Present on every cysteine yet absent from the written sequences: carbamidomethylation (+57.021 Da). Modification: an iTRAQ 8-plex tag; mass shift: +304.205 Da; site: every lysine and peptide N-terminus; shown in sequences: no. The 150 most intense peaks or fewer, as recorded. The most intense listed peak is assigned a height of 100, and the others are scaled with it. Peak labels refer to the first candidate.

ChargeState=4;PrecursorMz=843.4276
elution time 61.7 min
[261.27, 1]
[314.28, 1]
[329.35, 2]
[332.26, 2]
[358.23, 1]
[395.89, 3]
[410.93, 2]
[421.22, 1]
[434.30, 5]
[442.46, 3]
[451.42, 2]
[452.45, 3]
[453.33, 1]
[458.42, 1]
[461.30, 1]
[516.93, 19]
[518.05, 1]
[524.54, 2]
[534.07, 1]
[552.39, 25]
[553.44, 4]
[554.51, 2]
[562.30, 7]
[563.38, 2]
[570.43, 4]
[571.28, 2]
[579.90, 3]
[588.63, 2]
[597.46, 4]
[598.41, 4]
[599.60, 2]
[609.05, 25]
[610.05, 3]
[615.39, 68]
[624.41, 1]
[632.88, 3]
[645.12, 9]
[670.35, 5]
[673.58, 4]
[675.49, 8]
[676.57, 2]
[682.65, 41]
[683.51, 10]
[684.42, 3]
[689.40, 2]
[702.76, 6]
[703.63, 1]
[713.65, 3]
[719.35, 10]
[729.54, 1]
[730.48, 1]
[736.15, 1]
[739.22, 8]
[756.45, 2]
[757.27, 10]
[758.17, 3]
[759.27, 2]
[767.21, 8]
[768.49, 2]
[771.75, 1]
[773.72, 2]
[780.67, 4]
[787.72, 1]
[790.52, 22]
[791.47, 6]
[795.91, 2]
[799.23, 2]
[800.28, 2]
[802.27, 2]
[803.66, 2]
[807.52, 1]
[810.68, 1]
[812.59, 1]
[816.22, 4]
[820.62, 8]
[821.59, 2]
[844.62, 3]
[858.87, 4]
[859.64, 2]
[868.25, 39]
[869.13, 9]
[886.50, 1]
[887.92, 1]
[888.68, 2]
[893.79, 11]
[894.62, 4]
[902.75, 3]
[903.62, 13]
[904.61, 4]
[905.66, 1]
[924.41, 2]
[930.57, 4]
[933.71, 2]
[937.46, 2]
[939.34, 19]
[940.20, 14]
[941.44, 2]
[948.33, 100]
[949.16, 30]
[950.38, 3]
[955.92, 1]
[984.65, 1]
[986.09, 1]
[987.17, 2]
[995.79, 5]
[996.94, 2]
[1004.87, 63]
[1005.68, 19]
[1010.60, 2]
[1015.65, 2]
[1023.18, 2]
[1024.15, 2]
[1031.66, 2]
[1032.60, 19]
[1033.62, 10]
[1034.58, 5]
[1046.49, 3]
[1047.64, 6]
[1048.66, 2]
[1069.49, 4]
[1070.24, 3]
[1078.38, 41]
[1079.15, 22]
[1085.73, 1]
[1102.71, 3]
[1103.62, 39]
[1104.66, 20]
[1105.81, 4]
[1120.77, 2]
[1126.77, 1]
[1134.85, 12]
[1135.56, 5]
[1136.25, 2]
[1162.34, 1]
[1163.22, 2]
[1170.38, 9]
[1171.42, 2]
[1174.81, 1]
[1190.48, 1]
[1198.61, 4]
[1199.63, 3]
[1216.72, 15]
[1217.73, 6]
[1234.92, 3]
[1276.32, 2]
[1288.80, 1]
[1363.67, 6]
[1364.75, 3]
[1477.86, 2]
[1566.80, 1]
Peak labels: 329.35: y(3), 434.30: b(1), 442.46: y(4), 516.93: b(6) 2+, 552.39: y(5)-H2O or b(7) 2+, 562.30: b(2), 563.38: b(2) M+1, 570.43: y(5), 609.05: b(8) 2+, 645.12: y(11) 2+, 675.49: b(3), 676.57: b(3) M+1, 682.65: b(9) 2+, 683.51: y(6), 684.42: y(6) M+1, 719.35: y(18) 3+, 739.22: b(10) 2+, 767.21: y(13) 2+, 790.52: b(4), 791.47: b(4) M+1, 820.62: y(7), 821.59: y(7) M+1, 868.25: y(15) 2+, 903.62: b(5), 904.61: b(5) M+1, 933.71: y(8), 948.33: y(16) 2+, 1004.87: y(17) 2+, 1015.65: b(6)-NH3, 1032.60: b(6), 1033.62: b(6) M+1, 1047.64: y(9), 1048.66: y(9) M+1, 1078.38: y(18) 2+, 1103.62: b(7), 1104.66: b(7) M+1, 1134.85: y(19) 2+, 1170.38: y(20) 2+, 1216.72: b(8), 1217.73: b(8) M+1, 1276.32: b(19) 2+, 1363.67: b(9), 1364.75: b(9) M+1
Proposed sequence: EQIDLEALM(ox)LCSDEDLQNIHLQLGPR - 99%
Theoretical neutral mass: 3369.6851 Da; Error: -1.1 ppm; Backbone bonds with an ion: 20 of 25; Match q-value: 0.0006; Observed mass: 3369.681 Da; Order not fixed by the main ion series: S12-D13, E14-D15, L16-Q17, G24-R26

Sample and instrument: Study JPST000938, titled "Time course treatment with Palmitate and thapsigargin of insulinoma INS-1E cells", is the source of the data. Sample origin: Rattus rattus. Conditions of this sample: material: INS-1E insulinoma cells; strain: INS-1E. Peptides were generated by digestion with trypsin. Fragmentation was carried out by CID, with LTQ Orbitrap Velos as the instrument. Expect fragment mass errors of up to 0.5 m/z.